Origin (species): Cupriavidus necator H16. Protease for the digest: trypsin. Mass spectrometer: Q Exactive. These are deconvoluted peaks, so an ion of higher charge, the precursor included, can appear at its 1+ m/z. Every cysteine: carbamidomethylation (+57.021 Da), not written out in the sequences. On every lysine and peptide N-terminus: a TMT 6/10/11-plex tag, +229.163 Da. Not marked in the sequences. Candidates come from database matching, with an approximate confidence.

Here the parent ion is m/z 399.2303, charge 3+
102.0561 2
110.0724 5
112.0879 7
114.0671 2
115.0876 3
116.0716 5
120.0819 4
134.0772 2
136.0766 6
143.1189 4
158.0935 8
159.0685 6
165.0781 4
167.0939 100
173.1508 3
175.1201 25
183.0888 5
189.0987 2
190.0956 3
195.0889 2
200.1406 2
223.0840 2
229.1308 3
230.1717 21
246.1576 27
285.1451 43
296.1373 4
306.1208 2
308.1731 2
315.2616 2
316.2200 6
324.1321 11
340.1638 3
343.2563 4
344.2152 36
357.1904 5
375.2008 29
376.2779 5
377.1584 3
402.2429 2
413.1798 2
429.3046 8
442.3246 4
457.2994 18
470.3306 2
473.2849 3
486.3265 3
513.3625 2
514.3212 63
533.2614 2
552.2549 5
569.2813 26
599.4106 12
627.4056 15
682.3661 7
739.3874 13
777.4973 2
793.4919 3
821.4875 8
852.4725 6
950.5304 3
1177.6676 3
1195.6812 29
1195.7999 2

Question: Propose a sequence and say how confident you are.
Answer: GGLGHDALAR [95%]

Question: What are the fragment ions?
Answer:
110.0724 → immonium H
112.0879 → immonium R-NH3
158.0935 → y1-NH3
175.1201 → y1
229.1308 → y2-NH3
230.1717 → whole tag
246.1576 → y2
308.1731 → internal-LGH
316.2200 → a2
324.1321 → internal-HDA
344.2152 → b2
429.3046 → a3
457.2994 → b3
486.3265 → a4
514.3212 → b4
682.3661 → y6
739.3874 → y7
852.4725 → y8
950.5304 → b8
1195.6812 → parent

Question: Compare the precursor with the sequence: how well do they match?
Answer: Calc. m/z 399.2297, error +1.6 ppm.